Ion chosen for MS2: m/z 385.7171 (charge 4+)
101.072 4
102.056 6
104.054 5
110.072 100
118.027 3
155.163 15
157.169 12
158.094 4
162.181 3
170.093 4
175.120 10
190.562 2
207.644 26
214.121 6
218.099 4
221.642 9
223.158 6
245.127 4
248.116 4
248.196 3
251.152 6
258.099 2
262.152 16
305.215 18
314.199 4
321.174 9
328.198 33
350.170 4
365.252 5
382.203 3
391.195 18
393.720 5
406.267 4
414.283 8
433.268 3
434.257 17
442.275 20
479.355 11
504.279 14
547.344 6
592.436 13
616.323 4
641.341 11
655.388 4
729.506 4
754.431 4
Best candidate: (tmtpro)-HVNMLHIESR 99%
Modifications: a TMTpro tag on the N-terminus
Molecular formula: C60[13C]7H111N19[15N]2O18S
Theoretical neutral mass: 1538.8312 Da
Precursor mass error: +5.2 ppm
Share of listed intensity explained: 66%
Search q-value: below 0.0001
From protein: Tryptophan 5-hydroxylase 2 (Tph2, Q8CGV2)
Annotation: 102.056 = imm(E), 104.054 = imm(M), 110.072 = imm(H), 158.094 = y1-NH3, 175.120 = y1, 214.121 = int VN, 221.642 = b1(2+), 223.158 = int LH-CO, 245.127 = y2-NH3, 251.152 = int LH, 262.152 = y2, 305.215 = intact tag, 321.174 = y5(2+), 328.198 = b3(2+), 391.195 = y3, 393.720 = b4(2+), 414.283 = a1, 442.275 = b1, 504.279 = y4, 641.341 = y5, 655.388 = b3, 754.431 = y6

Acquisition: This one is from Mus musculus. Sample conditions: material: medial prefrontal cortex. The sample was digested using trypsin. Source instrument: Orbitrap Fusion Lumos.